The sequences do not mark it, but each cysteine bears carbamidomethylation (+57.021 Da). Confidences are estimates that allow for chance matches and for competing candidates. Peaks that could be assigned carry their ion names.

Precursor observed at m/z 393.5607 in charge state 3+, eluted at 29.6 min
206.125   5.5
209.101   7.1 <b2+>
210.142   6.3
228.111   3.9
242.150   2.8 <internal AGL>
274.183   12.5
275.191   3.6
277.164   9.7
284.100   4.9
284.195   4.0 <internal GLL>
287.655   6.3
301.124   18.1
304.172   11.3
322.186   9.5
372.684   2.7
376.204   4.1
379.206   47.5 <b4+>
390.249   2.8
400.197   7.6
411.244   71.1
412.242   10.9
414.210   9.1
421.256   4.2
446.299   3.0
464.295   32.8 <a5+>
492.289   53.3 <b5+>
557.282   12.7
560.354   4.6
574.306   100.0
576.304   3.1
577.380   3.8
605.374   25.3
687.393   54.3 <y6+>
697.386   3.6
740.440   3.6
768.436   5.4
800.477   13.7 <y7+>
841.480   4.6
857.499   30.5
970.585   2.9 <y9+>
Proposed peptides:
* HAGLLDGLARR	tentative
Observed mass: 1177.660 Da

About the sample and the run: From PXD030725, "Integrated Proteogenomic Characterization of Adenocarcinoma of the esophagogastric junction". The sample material stems from Homo sapiens. Sample details: material: esophagogastric junction tissue. The peptides result from digestion with trypsin. Which instrument? autoflex.